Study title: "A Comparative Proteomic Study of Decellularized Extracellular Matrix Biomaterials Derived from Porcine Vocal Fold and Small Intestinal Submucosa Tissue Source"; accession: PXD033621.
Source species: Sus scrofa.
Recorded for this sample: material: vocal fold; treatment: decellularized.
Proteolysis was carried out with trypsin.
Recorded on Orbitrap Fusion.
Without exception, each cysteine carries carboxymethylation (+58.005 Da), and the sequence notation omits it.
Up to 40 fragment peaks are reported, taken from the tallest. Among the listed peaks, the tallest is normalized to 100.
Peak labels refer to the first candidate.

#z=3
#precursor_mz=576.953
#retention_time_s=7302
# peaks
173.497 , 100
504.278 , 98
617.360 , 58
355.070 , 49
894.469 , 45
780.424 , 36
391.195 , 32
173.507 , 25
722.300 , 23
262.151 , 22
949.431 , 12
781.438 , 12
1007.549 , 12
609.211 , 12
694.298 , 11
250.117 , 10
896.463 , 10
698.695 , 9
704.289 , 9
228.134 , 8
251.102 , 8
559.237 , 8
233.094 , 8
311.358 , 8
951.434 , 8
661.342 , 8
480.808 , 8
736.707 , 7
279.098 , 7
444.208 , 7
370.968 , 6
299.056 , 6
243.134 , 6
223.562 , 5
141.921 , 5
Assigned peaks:
int. IN	228.134
int. EI	243.134
a2	251.102
y2	262.151
b2	279.098
y3	391.195
y4	504.278
b6	609.211
y5	617.360
b7-H2O	704.289
b7	722.300
y6	780.424
y7	894.469
b9	949.431
y8	1007.549
Ranking:
1) YDGGSEIINYILESR: 0.99
PTMs: none
Elemental formula: C76H117N19O27
Monoisotopic mass: 1727.8366 Da
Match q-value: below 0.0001
Neutral mass: 1727.837 Da